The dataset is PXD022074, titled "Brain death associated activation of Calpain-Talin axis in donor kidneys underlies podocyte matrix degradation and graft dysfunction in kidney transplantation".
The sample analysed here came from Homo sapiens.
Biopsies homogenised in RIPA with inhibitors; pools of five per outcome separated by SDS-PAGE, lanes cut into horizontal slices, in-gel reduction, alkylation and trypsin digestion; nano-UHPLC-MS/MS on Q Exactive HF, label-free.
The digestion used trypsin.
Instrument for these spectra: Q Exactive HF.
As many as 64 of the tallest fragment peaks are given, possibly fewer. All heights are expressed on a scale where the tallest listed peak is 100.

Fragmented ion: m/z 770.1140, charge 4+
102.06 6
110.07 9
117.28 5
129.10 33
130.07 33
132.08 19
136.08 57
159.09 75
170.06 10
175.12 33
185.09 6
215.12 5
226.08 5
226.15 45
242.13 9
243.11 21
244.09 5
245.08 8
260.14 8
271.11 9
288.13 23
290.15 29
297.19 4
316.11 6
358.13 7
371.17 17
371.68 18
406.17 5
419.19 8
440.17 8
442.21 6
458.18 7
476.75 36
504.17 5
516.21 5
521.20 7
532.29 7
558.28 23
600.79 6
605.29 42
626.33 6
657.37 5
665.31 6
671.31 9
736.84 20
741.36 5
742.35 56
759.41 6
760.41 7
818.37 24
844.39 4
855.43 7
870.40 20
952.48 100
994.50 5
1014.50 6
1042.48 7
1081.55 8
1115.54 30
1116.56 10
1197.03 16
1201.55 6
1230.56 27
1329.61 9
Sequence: WTTAPKPTMADELYNQDYPIHSVEDR (0.99)
Mods: none | Calculated mass: 3076.4237 Da | Error: +1.1 ppm | Intensity explained: 77% | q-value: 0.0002 | Protein match: Glycine amidinotransferase, mitochondrial (GATM, P50440) | Location: 210-235 | Organism: Homo sapiens | Precursor neutral mass: 3076.427 Da
Assigned peaks:
E immonium	102.06
H immonium	110.07
Y immonium	136.08
W immonium	159.09
y(1)	175.12
internal-PK	226.15
internal-NQ	243.11
internal-QD	244.09
internal-DE	245.08
a(2)	260.14
b(2)	288.13
y(2)	290.15
internal-APK	297.19
internal-ADE	316.11
internal-NQD	358.13
b(3)-H2O	371.17
y(6)++	371.68
internal-YNQ	406.17
y(3)	419.19
b(4)-H2O	442.21
y(8)++	476.75
internal-PTMAD	516.21
internal-YNQD	521.20
y(9)++	558.28
b(11)++	600.79
y(5)	605.29
internal-PKPTMA	626.33
b(12)++	665.31
y(11)-NH3++	671.31
y(12)++	736.84
y(6)	742.35
y(13)++	818.37
y(7)	855.43
y(8)	952.48
b(9)	1014.50
y(9)	1115.54
y(20)++	1197.03
y(10)	1230.56
b(12)	1329.61